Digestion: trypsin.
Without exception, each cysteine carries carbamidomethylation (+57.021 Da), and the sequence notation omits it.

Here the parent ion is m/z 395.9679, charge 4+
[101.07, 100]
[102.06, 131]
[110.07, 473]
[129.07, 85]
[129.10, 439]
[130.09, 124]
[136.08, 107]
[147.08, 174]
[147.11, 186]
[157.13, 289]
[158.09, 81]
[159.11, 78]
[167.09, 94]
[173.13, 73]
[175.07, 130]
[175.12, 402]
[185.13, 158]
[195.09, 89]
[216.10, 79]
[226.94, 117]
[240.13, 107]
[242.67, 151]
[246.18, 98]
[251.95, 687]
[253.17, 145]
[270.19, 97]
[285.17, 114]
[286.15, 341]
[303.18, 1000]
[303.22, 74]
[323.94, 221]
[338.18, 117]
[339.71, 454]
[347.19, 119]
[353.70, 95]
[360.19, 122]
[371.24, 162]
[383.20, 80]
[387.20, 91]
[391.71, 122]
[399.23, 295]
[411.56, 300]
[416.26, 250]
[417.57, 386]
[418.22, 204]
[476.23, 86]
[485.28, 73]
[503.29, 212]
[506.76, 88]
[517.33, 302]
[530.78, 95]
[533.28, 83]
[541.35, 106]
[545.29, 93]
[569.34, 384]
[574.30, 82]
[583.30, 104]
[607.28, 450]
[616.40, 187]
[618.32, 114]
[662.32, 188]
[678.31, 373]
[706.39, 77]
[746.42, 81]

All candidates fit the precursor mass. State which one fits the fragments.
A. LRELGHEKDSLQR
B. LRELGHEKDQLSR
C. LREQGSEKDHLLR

LRELGHEKDSLQR, choice A.

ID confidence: 99%
Fragment ions: 101.07 is imm(Q), 102.06 is imm(E), 110.07 is imm(H), 158.09 is y1-NH3, 167.09 is internal GH-CO, 175.12 is y1, 195.09 is internal GH, 253.17 is b2-NH3, 270.19 is b2, 285.17 is y2-H2O, 286.15 is y2-NH3, 303.18 is y2, 338.18 is y8(3+), 353.70 is b6(2+), 360.19 is b9(3+), 371.24 is a3, 391.71 is prec-NH3(4+), 399.23 is b3, 416.26 is y3, 418.22 is b7(2+), 485.28 is y4-H2O, 503.29 is y4, 506.76 is y8(2+), 530.78 is b9-H2O(2+), 541.35 is a5, 569.34 is b5, 574.30 is b10-H2O(2+), 583.30 is b10(2+), 618.32 is y5, 746.42 is y6